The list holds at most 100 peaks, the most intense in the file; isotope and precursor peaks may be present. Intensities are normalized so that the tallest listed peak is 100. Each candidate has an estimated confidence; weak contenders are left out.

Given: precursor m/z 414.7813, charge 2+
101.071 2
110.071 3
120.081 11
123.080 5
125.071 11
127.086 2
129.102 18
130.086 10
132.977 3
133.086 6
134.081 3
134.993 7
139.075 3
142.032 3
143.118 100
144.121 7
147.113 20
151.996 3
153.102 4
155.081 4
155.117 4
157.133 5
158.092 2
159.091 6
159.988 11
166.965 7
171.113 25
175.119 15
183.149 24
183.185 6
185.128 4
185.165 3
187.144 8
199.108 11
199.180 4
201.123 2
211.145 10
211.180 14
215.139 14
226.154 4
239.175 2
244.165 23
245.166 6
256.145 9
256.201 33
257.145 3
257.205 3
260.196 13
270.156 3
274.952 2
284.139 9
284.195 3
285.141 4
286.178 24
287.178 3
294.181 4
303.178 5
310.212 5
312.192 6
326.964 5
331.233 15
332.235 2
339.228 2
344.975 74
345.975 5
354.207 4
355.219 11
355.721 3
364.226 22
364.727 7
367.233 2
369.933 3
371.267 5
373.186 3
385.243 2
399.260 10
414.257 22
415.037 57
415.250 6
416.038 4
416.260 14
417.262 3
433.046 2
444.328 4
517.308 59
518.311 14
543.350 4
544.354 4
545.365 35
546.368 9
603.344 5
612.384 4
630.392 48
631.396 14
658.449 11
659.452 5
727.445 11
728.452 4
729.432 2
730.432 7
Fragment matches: [(143.118, "a1"), (545.365, "y5"), (256.201, "a2"), (171.113, "b1"), (286.178, "int. TIA"), (147.113, "y1"), (129.102, "y1-H2O"), (331.233, "y3"), (260.196, "y2"), (658.449, "y6"), (130.086, "y1-NH3"), (399.260, "int. ITIA"), (546.368, "y5 13C"), (144.121, "a1 13C"), (659.452, "y6 13C"), (284.195, "b2"), (257.205, "a2 13C"), (287.178, "int. TIA 13C"), (367.233, "b3-H2O"), (332.235, "y3 13C"), (385.243, "b3")]
Best candidate: [Carbamidomethyl]-LITIAIK
Estimated confidence: 0.45
Not ruled out: [Carbamidomethyl]-ILTIALK (prob. 0.45)
I/L variants: identical fragment masses.

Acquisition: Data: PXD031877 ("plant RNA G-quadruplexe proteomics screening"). In terms of species, the sample is from Arabidopsis thaliana. enzyme=trypsin. Acquired on Q Exactive HF-X.